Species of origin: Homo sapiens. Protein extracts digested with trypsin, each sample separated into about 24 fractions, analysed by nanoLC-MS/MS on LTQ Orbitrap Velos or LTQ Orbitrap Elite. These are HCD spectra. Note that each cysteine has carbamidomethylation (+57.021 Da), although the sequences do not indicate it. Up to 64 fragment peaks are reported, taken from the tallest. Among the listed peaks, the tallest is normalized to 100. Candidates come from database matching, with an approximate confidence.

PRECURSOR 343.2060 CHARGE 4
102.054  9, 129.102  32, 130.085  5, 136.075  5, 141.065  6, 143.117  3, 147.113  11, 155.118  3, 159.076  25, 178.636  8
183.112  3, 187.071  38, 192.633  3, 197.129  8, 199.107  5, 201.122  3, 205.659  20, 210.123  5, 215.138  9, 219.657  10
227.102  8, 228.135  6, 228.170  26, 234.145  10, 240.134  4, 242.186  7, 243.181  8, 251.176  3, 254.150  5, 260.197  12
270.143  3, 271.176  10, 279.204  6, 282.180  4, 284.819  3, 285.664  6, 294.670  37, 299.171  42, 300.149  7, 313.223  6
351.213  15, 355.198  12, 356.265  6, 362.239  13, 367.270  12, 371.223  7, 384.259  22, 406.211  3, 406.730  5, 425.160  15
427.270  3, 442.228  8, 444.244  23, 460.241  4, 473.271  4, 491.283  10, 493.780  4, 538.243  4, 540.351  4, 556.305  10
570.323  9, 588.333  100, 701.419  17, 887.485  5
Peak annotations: 147.113 [y(1)], 234.145 [y(2)], 362.239 [y(3)], 491.283 [y(4)], 588.333 [y(5)], 294.670 [y(5)^2], 701.419 [y(6)], 351.213 [y(6)^2], 887.485 [y(8)], 444.244 [y(8)^2], 493.780 [y(9)^2], 242.186 [b(2)], 313.223 [b(3)], 384.259 [b(4)], 192.633 [b(4)^2], 540.351 [b(6)], 129.102 [y(1)-H2O], 130.085 [y(1)-NH3], 473.271 [y(4)-H2O], 570.323 [y(5)-H2O], 285.664 [y(5)-H2O^2], 406.730 [y(7)-H2O^2], 556.305 [y(11)-NH3^2], 356.265 [a(4)], 159.076 [internal GE-CO], 187.071 [internal GE], 199.107 [internal PE-CO], 227.102 [internal PE], 228.135 [internal AVG], 271.176 [internal KAA], 299.171 [internal AAVG], 355.198 [internal PEK], 442.228 [internal PEKS], 102.054 [Imm-E]
Candidates, best first: {"LKAAVGELPEKSK": 0.99}
PTMs: none
Share of listed intensity explained: 71%
Bonds covered: 11 of 12
Observed mass: 1368.795 Da